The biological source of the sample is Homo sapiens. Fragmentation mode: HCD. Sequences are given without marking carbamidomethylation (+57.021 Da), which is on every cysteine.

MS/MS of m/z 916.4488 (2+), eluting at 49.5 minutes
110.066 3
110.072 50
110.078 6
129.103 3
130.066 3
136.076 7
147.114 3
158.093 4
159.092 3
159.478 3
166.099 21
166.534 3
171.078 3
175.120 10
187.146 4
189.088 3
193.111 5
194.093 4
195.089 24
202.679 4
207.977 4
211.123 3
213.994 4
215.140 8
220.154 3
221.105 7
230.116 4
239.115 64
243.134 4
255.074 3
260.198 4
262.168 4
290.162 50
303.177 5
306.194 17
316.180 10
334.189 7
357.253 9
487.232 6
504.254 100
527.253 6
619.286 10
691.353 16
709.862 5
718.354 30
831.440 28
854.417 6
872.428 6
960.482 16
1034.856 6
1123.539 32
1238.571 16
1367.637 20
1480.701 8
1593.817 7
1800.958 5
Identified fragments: {"175.120": "y1+ +R", "303.177": "y2+ +Q", "504.254": "y4+ +NS", "619.286": "y5+ +D", "718.354": "y6+ +V", "831.440": "y7+ +I", "960.482": "y8+ +Q[+0.9840]", "1123.539": "y9+ +Y", "1238.571": "y10+ +D", "1367.637": "y11+ +E", "1480.701": "y12+ +L", "239.115": "b2+ +HT", "872.428": "b7+", "158.093": "y1-NH3+", "487.232": "y4-NH3+", "221.105": "b2-H2O+", "334.189": "b3-H2O+", "691.353": "b6-H2O+", "854.417": "b7-H2O+", "211.123": "a2+", "187.146": "int. TL-CO", "215.140": "int. TL", "243.134": "int. LE", "110.072": "imm H", "136.076": "imm Y"}
Peptide: HTLLEDYQ[+0.9840]IVDNSQR
Confidence: secure
Next best: none close
Elemental formula: C78H122N22O29
Calculated mass: 1830.8748 Da
Precursor error: +4.5 ppm
Matched intensity: 67%
Bond coverage: 12 of 14
Observed mass: 1830.883 Da